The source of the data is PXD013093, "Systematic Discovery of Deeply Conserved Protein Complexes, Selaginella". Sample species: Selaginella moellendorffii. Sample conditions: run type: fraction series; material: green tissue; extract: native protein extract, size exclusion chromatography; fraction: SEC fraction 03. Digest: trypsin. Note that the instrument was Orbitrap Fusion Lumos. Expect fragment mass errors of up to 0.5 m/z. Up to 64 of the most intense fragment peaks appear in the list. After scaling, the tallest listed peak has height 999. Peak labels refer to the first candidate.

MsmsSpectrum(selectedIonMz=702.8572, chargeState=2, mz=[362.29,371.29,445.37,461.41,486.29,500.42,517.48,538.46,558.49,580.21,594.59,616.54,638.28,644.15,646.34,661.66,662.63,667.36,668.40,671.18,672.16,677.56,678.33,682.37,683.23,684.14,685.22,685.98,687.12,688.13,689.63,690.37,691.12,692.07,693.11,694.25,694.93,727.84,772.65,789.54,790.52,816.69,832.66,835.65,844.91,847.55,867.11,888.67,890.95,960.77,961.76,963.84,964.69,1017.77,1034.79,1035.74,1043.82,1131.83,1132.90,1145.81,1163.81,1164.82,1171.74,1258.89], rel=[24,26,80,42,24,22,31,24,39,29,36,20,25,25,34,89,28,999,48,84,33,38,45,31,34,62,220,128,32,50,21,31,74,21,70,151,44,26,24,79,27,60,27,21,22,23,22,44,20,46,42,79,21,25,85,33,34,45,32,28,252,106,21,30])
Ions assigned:
m/z 445.37: y4
m/z 558.49: y5 +I
m/z 816.69: y7 +EE
m/z 963.84: y8 +M[+15.9949]
m/z 1034.79: y9 +A
m/z 1163.81: y10 +E
m/z 847.55: b7
m/z 960.77: b8 +I
m/z 1258.89: b11 +GQL
m/z 694.25: precursor-H2O 2+
m/z 964.69: y8 isotope
m/z 1035.74: y9 isotope
m/z 1164.82: y10 isotope
Potential peptides:
* LQEAM[+15.9949]EEIGQLK	0.99
Mods: oxidation on M5
Formula: C59H101N15O22S
Calculated mass: 1403.6966 Da
Error: +2.3 ppm
Bonds covered: 7 of 11
Organism: Selaginella moellendorffii
Order taken from the database: L1-Q2, G9-L11